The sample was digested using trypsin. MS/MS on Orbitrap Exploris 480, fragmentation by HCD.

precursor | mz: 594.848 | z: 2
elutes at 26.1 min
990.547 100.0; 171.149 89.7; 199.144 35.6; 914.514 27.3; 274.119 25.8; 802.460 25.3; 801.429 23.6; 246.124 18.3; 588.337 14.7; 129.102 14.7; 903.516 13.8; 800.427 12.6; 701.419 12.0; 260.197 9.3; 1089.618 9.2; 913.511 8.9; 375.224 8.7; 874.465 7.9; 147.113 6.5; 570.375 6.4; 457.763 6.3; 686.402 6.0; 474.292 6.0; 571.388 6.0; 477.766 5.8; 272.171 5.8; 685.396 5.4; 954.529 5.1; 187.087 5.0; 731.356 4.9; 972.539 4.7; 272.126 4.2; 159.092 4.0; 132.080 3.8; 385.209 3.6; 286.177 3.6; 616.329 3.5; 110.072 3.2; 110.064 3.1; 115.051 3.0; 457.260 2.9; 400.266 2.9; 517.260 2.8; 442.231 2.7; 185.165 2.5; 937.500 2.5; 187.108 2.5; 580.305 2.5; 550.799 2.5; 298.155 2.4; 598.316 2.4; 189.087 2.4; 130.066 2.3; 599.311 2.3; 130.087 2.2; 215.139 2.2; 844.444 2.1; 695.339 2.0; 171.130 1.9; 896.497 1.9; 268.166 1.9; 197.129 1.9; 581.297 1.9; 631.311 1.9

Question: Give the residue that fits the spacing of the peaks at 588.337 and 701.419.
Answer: The distance between the peaks is 113.082, which fits the residue mass of leucine or isoleucine (L/I), 113.084.

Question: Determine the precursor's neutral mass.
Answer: Mass (neutral) 1187.681 Da, computed as (m/z − 1.00728) × 2.

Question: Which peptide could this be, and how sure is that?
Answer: VVSTTLNVDLK
Reliability: very strong, 99%
Other possibilities: none in contention

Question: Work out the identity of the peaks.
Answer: 147.11 y1 +K | 260.20 y2 +L | 375.22 y3 +D | 474.29 y4 +V | 588.34 y5 +N | 701.42 y6 +L | 802.46 y7 +T | 903.52 y8 +T | 990.55 y9 +S | 1089.62 y10 +V | 199.14 b2 +VV | 286.18 b3 +S | 129.10 y1-18 | 130.09 y1-17 | 972.54 y9-18 | 268.17 b3-18 | 171.15 a2 | 187.11 int VS | 189.09 int ST | 197.13 int TL-18 | 215.14 int TL | 442.23 int LNVD
Probably co-isolated: SWIDDGLKPR (2+), giving 272.17 y2 | 274.12 b2 | 400.27 y3 | 570.38 y5 | 685.40 y6 | 800.43 y7 | 913.51 y8